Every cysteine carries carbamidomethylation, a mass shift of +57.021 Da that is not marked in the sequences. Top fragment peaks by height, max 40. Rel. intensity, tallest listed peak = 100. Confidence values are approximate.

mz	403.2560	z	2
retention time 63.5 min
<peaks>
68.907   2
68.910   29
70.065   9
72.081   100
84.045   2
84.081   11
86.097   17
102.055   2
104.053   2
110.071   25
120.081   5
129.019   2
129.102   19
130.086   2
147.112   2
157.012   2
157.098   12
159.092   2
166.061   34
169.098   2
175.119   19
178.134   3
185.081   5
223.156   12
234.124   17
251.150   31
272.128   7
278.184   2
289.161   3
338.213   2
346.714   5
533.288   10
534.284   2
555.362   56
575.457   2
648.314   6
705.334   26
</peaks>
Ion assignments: y1 +R at 175.119, y5 at 555.362, y5^2 at 278.184, y6^2 +H at 346.714, b2 +IH at 251.150, a2 at 223.156, int PA at 169.098, imm P at 70.065, imm V at 72.081, imm L/I at 86.097, imm H at 110.071
Candidate sequences:
1. IHPALVR [0.80]
Measured neutral mass: 804.497 Da

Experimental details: Organism of origin: Caenorhabditis elegans. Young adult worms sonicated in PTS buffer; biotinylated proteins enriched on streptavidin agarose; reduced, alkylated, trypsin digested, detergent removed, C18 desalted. Sample conditions: material: whole animals, neuronal proteins labelled by TurboID; genotype: pkc-1(nj3) loss of function; pan-neuronal TurboID; time: young adult; extract: streptavidin-enriched proteins, total peptides. The proteins were cleaved with trypsin. Instrument: Q Exactive HF, HCD.